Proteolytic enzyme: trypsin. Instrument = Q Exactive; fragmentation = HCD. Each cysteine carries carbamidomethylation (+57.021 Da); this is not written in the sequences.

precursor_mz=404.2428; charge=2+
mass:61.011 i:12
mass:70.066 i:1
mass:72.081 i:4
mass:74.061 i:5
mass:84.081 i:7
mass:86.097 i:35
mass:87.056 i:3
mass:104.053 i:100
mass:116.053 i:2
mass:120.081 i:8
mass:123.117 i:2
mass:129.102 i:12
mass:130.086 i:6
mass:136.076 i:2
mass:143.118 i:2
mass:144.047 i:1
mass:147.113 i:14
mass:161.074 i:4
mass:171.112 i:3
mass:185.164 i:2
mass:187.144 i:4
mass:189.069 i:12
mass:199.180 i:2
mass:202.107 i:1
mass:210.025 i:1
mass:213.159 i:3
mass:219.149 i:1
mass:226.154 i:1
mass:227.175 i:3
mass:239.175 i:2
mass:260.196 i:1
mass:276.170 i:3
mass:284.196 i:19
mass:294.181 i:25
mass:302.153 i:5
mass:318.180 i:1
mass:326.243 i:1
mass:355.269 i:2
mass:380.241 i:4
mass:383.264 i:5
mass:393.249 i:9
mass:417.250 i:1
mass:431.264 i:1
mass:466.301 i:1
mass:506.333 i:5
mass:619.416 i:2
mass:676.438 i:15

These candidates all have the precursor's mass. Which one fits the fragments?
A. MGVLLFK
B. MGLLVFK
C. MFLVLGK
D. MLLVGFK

Choose B, MGLLVFK.

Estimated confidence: 99%
Peak annotations: 147.113 [y1] | 294.181 [y2] | 393.249 [y3] | 506.333 [y4] | 619.416 [y5] | 676.438 [y6] | 189.069 [b2] | 302.153 [b3] | 129.102 [y1-18] | 130.086 [y1-17] | 276.170 [y2-18] | 161.074 [a2] | 143.118 [int(GL-28)] | 171.112 [int(GL)] | 185.164 [int(LV-28)] | 199.180 [int(LL-28)] | 213.159 [int(LV)] | 227.175 [int(LL)] | 284.196 [int(GLL)] | 326.243 [int(LLV)] | 383.264 [int(GLLV)] | 72.081 [immonium V] | 84.081 [immonium K-17] | 86.097 [immonium L/I] | 104.053 [immonium M] | 120.081 [immonium F]